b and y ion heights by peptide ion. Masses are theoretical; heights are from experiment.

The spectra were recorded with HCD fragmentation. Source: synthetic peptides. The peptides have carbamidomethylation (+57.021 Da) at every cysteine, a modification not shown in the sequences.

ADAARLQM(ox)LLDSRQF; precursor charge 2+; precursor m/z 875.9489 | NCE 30
258.108;0.04 b3
294.145;0.03 y2
329.146;0.02 b4
450.246;0.02 y3
485.247;0.04 b5
537.278;1.00 y4
652.305;0.04 y5
726.389;0.02 b7
729.380;0.16 b13(2+)
765.389;0.03 y6
782.917;0.72 y13(2+)
793.409;0.04 b14(2+)
878.473;0.02 y7
986.509;0.02 b9
1099.593;0.03 b10
1153.567;0.03 y9
1214.620;0.31 b11

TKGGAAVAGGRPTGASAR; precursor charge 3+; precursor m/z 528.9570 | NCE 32
175.119;0.02 y1
230.150;0.10 b2
287.171;0.01 b3
330.177;0.01 y7(2+)
415.230;0.01 b5
463.762;0.01 b11(2+)
465.249;0.02 y10(2+)
486.267;0.01 b6
500.768;0.07 y11(2+)
585.336;0.01 b7
585.821;0.10 y13(2+)
621.339;0.06 y14(2+)
649.850;0.20 y15(2+)
659.347;0.02 y7
678.361;1.00 y16(2+)
742.408;0.01 y17(2+)

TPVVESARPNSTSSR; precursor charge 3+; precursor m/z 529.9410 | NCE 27
175.119;0.01 y1
199.108;0.13 b2
298.176;0.17 b3
397.245;0.07 b4
420.732;0.02 b8(2+)
452.733;0.02 y8(2+)
488.252;0.05 y9(2+)
526.280;0.02 b10(2+)
526.287;0.02 b5
531.768;0.22 y10(2+)
596.289;0.79 y11(2+)
645.823;1.00 y12(2+)
695.358;0.69 y13(2+)
743.884;0.11 y14(2+)
748.358;0.02 y7

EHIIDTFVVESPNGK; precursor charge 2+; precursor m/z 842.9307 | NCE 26
147.113;0.07 y1
267.109;1.00 b2
380.193;0.99 b3
415.224;0.31 y8(2+)
415.230;0.31 y4
493.277;0.18 b4
502.262;0.35 y5
608.304;0.11 b5
631.305;0.31 y6
709.352;0.14 b6
730.373;0.33 y7
778.409;0.16 y14(2+)
829.441;0.22 y8
856.420;0.13 b7
955.488;0.18 b8
976.510;0.31 y9
1054.557;0.13 b9
1077.557;0.33 y10
1183.599;0.09 b10
1192.584;0.53 y11
1305.668;0.99 y12
1418.753;0.52 y13

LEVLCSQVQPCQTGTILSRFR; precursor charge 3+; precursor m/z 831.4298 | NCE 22
175.119;0.01 y1
243.134;0.10 b2
342.202;0.09 b3
455.286;0.03 b4
525.806;0.01 y9(2+)
615.317;0.02 b5
702.349;0.01 b6
718.377;0.11 y12(2+)
782.407;0.09 y13(2+)
830.408;0.02 b7
831.941;1.00 y14(2+)
895.970;0.03 y15(2+)
929.476;0.01 b8
939.486;0.11 y16(2+)
1019.501;0.15 y17(2+)
1057.535;0.01 b9
1076.043;0.10 y18(2+)
1125.578;0.06 y19(2+)
1190.099;0.01 y20(2+)